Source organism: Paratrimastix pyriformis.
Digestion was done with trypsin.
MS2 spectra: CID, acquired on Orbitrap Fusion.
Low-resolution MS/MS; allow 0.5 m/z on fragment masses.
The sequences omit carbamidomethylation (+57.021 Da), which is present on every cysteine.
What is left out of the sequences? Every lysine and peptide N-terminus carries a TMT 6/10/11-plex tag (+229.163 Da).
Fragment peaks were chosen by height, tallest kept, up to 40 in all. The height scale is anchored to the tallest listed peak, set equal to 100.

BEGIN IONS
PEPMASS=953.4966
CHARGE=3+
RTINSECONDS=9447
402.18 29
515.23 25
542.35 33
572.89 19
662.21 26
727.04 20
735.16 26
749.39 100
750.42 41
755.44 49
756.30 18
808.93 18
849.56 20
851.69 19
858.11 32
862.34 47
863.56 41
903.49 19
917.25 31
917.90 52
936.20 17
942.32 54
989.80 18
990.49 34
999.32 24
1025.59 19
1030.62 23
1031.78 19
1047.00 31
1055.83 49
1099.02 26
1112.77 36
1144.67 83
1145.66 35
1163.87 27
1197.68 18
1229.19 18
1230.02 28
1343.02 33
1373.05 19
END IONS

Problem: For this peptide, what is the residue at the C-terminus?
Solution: R = arginine.

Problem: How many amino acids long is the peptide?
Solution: Number of residues: 22.

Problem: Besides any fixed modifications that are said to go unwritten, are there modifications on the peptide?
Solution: Yes, the peptide bears oxidation on M6.

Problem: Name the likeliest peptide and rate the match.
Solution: QAINVM[+15.9949]QNPLDYNSYISFLNIR, confident, 99%

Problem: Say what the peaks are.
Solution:
* 402.18 = y3
* 515.23 = y4
* 542.35 = b3
* 572.89 = b8 2+
* 662.21 = y5
* 735.16 = b11 2+
* 749.39 = y6
* 750.42 = y6 isotope
* 755.44 = b5
* 756.30 = b5 isotope
* 858.11 = y14 2+
* 862.34 = y7
* 917.90 = b14 2+
* 999.32 = b15 2+
* 1025.59 = y8
* 1030.62 = b7
* 1055.83 = b16 2+
* 1099.02 = b17 2+
* 1112.77 = y9
* 1144.67 = b8
* 1145.66 = b8 isotope
* 1163.87 = b18-H2O 2+
* 1229.19 = b19 2+
* 1343.02 = b21 2+

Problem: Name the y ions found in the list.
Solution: y3, y4, y5, y6, y7, y8, y9 and y14.

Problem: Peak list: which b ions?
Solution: b3, b5, b7, b8, b11, b14, b15, b16, b17, b19 and b21.